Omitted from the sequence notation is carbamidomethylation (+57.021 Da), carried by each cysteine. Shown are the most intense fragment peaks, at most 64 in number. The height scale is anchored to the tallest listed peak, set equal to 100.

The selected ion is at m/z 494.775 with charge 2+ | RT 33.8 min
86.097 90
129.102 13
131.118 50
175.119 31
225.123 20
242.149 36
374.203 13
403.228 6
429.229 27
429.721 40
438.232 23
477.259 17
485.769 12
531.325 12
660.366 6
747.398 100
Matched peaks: 175.119 is y1 +R, 403.228 is y3 +ID, 531.325 is y4 +K, 660.366 is y5 +E, 747.398 is y6 +S, 374.203 is y6^2, 438.232 is y7^2 +Q, 242.149 is b2 +LQ, 429.229 is y7-H2O^2, 429.721 is y7-NH3^2, 225.123 is b2-NH3, 485.769 is p-H2O^2, 86.097 is imm L/I
Sequences that fit:
* LQSEKIDR - 0.99
PTMs: none | Molecular formula: C41H73N13O15 | Share of listed intensity explained: 84% | Cleavages seen: 6 of 7 | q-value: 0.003 | Species: Pseudomonas putida | Precursor neutral mass: 987.535 Da | Stretches of unproven order: I6-D7

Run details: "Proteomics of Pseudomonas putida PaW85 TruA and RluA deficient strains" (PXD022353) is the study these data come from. The sample was taken from Pseudomonas putida KT2440. Experimental condition: strain: PaW85 (KT2440 isogenic); material: whole cells; genotype: truA deletion; medium: M9 glucose + casamino acids; time: mid-log phase. Digestion was done with trypsin. For these measurements the instrument was LTQ Orbitrap XL.